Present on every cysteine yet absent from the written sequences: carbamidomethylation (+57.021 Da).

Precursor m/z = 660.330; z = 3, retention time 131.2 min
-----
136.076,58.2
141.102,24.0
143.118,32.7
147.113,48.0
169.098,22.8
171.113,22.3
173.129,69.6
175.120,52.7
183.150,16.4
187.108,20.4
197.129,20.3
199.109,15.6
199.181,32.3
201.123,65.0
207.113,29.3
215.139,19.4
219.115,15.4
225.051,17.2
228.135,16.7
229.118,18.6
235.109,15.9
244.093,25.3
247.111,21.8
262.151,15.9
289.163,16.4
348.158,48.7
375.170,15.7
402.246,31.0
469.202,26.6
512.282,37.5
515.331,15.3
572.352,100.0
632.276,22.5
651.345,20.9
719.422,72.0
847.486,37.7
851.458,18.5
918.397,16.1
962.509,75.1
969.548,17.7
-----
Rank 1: TVM(ox)VQNNDVDGAFGLLNR 0.99
Mods: oxidation on M3; Calculated mass: 1977.9578 Da; Bond coverage: 11 of 17; Taxon: Caenorhabditis elegans; Order not shown by the fragments: T1-V2, V4-D8, G11-A12
Peak labels:
-----
136.076,58.2 [?]
141.102,24.0 [?]
143.118,32.7 [internal GL-CO]
147.113,48.0 [?]
169.098,22.8 [?]
171.113,22.3 [internal GL]
173.129,69.6 [a2]
175.120,52.7 [y1]
183.150,16.4 [?]
187.108,20.4 [?]
197.129,20.3 [?]
199.109,15.6 [?]
199.181,32.3 [?]
201.123,65.0 [b2]
207.113,29.3 [?]
215.139,19.4 [?]
219.115,15.4 [internal AF]
225.051,17.2 [?]
228.135,16.7 [internal VQ]
229.118,18.6 [?]
235.109,15.9 [?]
244.093,25.3 [internal DGA]
247.111,21.8 [internal VM(ox)]
262.151,15.9 [?]
289.163,16.4 [y2]
348.158,48.7 [b3]
375.170,15.7 [internal M(ox)VQ]
402.246,31.0 [y3]
469.202,26.6 [?]
512.282,37.5 [?]
515.331,15.3 [y4]
572.352,100.0 [y5]
632.276,22.5 [?]
651.345,20.9 [?]
719.422,72.0 [y6]
847.486,37.7 [y8]
851.458,18.5 [?]
918.397,16.1 [b8]
962.509,75.1 [y9]
969.548,17.7 [?]
-----

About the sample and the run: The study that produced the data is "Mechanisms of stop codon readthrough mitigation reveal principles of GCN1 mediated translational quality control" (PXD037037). Species in the dataset: Caenorhabditis elegans and Homo sapiens. Proteolysis was carried out with trypsin. Acquisition details: instrument Q Exactive HF, fragmentation HCD.